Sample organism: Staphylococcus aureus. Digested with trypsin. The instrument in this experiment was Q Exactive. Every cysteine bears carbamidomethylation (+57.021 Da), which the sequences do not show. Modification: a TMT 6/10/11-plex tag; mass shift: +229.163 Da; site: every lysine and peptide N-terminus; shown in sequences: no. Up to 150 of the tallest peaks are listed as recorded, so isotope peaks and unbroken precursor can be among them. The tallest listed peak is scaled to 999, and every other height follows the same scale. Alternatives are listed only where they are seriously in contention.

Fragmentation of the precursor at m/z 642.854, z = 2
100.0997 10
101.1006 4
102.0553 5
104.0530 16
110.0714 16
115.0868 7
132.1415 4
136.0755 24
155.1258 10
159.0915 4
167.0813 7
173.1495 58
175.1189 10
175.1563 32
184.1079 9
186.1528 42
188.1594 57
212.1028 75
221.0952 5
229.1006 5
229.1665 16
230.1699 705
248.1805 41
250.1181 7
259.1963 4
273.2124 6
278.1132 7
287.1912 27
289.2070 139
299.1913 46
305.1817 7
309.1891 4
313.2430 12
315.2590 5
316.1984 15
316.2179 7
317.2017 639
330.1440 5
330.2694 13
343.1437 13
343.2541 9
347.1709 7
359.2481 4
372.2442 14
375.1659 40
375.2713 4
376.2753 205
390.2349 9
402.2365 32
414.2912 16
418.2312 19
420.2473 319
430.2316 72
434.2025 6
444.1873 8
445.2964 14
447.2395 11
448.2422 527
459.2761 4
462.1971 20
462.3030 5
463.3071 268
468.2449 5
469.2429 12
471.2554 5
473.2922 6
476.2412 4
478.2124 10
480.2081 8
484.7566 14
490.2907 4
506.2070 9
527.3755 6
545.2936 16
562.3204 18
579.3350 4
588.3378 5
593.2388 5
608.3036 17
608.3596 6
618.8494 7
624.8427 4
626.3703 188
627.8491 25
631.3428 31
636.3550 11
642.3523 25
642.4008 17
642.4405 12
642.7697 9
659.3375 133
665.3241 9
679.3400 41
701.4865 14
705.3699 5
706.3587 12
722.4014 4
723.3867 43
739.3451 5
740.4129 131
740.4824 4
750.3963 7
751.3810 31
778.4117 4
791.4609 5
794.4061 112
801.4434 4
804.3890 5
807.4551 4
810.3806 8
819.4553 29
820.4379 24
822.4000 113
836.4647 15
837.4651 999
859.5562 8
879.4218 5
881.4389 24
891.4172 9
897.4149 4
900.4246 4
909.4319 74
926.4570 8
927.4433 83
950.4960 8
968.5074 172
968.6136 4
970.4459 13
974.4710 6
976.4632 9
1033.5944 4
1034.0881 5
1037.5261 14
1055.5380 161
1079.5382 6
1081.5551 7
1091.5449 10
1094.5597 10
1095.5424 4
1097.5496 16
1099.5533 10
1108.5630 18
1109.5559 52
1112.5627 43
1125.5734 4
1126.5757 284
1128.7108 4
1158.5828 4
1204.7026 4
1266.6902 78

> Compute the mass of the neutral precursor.
1283.693 Da, calculated as (m/z − 1.00728) × 2.

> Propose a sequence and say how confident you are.
1. SMPNYSK - 99%

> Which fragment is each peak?
M immonium (104.0530), Y immonium (136.0755), int PN-CO (184.1079), int PN (212.1028), int MP (229.1006), cleaved tag (230.1699), int NY-CO (250.1181), int NY (278.1132), a1 (289.2070), b1 (317.2017), int MPN (343.1437), y1-NH3 (359.2481), int PNY (375.1659), y1 (376.2753), a2 (420.2473), b2-H2O (430.2316), y2-H2O (445.2964), b2 (448.2422), int PNYS (462.1971), y2 (463.3071), y6-NH3²⁺ (476.2412), y6²⁺ (484.7566), int MPNY (506.2070), b3 (545.2936), y3-H2O (608.3596), y3 (626.3703), a4 (631.3428), b4 (659.3375), y4-H2O (722.4014), y4-NH3 (723.3867), y4 (740.4129), a5 (794.4061), b5-H2O (804.3890), y5-H2O (819.4553), y5-NH3 (820.4379), b5 (822.4000), y5 (837.4651), a6 (881.4389), b6-H2O (891.4172), b6 (909.4319), y6-H2O (950.4960), y6 (968.5074)

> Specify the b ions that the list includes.
b1, b2, b3, b4, b5 and b6.